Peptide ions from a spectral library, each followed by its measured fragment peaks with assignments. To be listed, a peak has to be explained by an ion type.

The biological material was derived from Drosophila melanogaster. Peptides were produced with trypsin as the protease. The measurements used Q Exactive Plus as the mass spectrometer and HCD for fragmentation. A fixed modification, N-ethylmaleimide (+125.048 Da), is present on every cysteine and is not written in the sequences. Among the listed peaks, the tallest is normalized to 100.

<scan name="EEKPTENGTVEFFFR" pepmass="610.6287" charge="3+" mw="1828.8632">
<mz>173.129 175.119 201.123 229.118 231.098 241.083 305.162 322.188 328.151 434.195 464.243 469.256 484.721 567.278 616.325 696.321 713.344 727.357 745.367 844.436 927.480 945.481 968.433</mz>
<ab>10 22 13 13 6 7 6 19 6 8 8 31 6 7 72 10 6 11 100 49 6 9 15</ab>
<ann>"int. TV-CO" "y1" "int. TV" "int. VE" "a2" "b2-H2O" "y2-NH3" "y2" "int. PTE" "b8-H2O++" "y7-H2O++" "y3" "b9-H2O++" "b5-H2O" "y4" "b6-H2O" "y12-H2O++" "y5-H2O" "y5" "y6" "y7-H2O" "y7" "b9-H2O"</ann>
</scan>
P(correct): 99%

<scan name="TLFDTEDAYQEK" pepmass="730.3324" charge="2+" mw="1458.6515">
<mz>101.071 120.081 129.102 147.113 187.144 215.139 235.108 258.145 263.103 276.155 362.207 364.149 386.203 387.187 404.215 477.234 567.277 614.261 623.269 638.315 753.342 882.385 983.431 1080.453 1098.457 1227.519 1245.527</mz>
<ab>6 23 5 4 100 42 5 2 8 2 3 2 4 4 6 4 8 3 3 11 11 12 21 2 28 3 44</ab>
<ann>"Q immonium" "F immonium" "y1-H2O" "y1" "a2" "b2" "int. AY" "y2-H2O" "int. FD" "y2" "b3" "int. FDT" "y3-H2O" "y3-NH3" "y3" "b4" "y4" "y10-H2O++" "y10++" "y5" "y6" "y7" "y8" "y9-H2O" "y9" "y10-H2O" "y10"</ann>
</scan>
P(correct): 99%

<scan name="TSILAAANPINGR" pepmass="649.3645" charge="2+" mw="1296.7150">
<mz>175.119 284.160 302.171 539.290 556.321 670.364 741.400 812.437 883.474 996.561</mz>
<ab>60 74 45 24 51 49 64 79 100 41</ab>
<ann>"y1" "b3-H2O" "b3" "y5-NH3" "y5" "y6" "y7" "y8" "y9" "y10"</ann>
</scan>
P(correct): 99%